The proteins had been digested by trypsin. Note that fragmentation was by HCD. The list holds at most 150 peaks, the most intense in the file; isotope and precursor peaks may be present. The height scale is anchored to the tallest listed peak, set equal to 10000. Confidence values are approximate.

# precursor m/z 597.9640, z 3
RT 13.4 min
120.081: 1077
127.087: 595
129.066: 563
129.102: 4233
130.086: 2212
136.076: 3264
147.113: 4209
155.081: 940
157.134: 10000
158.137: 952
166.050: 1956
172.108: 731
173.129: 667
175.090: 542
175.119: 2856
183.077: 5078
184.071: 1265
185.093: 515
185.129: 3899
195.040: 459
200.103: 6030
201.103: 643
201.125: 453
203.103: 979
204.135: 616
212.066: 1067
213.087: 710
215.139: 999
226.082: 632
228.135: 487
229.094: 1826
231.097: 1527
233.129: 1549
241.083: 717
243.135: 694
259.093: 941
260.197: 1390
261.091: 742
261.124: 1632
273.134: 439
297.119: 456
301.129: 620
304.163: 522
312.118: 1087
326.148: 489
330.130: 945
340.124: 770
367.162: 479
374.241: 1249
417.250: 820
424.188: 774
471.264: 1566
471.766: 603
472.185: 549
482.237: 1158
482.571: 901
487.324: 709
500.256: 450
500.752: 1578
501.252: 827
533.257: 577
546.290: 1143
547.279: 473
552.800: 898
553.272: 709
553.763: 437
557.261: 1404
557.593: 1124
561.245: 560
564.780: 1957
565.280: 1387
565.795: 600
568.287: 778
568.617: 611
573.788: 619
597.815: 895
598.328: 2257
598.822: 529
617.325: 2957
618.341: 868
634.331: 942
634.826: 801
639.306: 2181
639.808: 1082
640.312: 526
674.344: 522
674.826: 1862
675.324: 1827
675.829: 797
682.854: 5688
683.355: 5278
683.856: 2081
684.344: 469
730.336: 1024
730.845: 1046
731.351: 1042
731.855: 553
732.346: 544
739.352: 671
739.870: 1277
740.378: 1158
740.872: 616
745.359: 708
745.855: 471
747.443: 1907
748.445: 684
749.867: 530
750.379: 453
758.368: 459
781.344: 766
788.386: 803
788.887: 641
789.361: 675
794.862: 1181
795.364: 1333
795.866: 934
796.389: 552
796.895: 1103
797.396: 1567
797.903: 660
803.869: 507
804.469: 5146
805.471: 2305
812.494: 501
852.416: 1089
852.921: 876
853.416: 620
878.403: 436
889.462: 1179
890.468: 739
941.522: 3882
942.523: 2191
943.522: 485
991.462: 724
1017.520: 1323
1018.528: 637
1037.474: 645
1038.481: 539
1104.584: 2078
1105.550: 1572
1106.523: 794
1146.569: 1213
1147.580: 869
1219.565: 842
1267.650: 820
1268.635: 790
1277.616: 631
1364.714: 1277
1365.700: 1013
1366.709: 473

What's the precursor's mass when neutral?
From (m/z − 1.00728) × 3 we get 1790.870 Da.

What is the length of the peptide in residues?
It contains 15 residues.

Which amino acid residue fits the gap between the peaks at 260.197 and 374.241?
The interval measures 114.044 and matches asparagine (N), residue mass 114.043.

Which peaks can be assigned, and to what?
147.113: y(1)
260.197: y(2)
374.241: y(3)
487.324: y(4)
747.443: y(6)
804.469: y(7)
941.522: y(8)
471.264: y(8)++
1104.584: y(9)
552.800: y(9)++
1267.650: y(10)
634.331: y(10)++
1364.714: y(11)
682.854: y(11)++
739.870: y(12)++
796.895: y(13)++
200.103: b(2)
129.102: y(1)-H2O
130.086: y(1)-NH3
674.344: y(11)-NH3++
788.386: y(13)-NH3++
852.416: y(14)-NH3++
183.077: b(2)-NH3
297.119: b(3)-NH3
172.108: a(2)
326.148: int(NNP)
424.188: int(PYY)
561.245: int(PYYH)
136.076: Y immonium
471.766: y(8)++ iso1
683.355: y(11)++ iso1
683.856: y(11)++ iso2
740.378: y(12)++ iso1
748.445: y(6) iso1
788.887: y(13)-NH3++ iso1
797.396: y(13)++ iso1
797.903: y(13)++ iso2
805.471: y(7) iso1
852.921: y(14)-NH3++ iso1
853.416: y(14)-NH3++ iso2
942.523: y(8) iso1
943.522: y(8) iso2

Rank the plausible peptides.
AQNNPYYHGPYLNLK
Reliability: 99%

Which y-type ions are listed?
y1, y2, y3, y4, y6, y7, y8, y9, y10, y11, y12 and y13.

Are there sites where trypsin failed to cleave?
There are none.

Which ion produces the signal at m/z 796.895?
m/z 796.895 is due to y(13)++, that is, the last 13 residues (NNPYYHGPYLNLK), charge 2+.